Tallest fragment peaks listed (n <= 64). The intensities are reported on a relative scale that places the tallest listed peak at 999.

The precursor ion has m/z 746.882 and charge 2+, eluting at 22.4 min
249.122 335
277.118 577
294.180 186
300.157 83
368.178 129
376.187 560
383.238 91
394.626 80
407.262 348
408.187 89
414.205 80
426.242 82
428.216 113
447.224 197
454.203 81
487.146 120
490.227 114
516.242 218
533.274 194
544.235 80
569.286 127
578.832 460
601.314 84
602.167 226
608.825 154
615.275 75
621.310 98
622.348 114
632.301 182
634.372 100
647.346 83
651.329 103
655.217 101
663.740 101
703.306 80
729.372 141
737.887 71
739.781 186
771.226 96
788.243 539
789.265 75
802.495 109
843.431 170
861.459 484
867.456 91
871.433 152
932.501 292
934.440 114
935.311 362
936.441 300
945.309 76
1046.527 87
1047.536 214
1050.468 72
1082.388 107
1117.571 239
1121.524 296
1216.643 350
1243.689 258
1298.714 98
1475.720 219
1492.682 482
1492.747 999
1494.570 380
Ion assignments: 294.180 = y2 +FK | 407.262 = y3 +L | 861.459 = y7 | 932.501 = y8 +A | 1046.527 = y9 +N | 1117.571 = y10 +A | 1216.643 = y11 +V | 608.825 = y11²⁺ | 277.118 = b2 +FE | 376.187 = b3 +V | 447.224 = b4 +A | 632.301 = b6 +NA | 544.235 = b5-NH3 | 615.275 = b6-NH3 | 249.122 = a2 | 1492.747 = precursor | 300.157 = int EVA | 601.314 = int PGWLF
Ranked matches: {"FEVANANPGWLFK": "firm"}
PTMs: none
Monoisotopic mass: 1491.7510 Da
Share of listed intensity explained: 41%
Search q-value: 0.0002
Protein match: Lipoprotein (Amuc_0074, B2ULD0)
Protein's organism: Akkermansia muciniphila
Neutral mass: 1491.749 Da
Order not shown by the fragments: F1-E2, N7-W10, F12-K13

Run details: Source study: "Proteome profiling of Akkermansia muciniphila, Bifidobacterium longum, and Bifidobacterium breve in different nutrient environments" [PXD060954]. The sample material stems from Akkermansia muciniphila ATCC BAA-835. Sample conditions: strain: ATCC BAA-835; treatment: monoculture; medium: BHI base medium; material: cell pellet; time: 24 h. Proteolysis: trypsin. The experiment used timsTOF Pro as its mass spectrometer.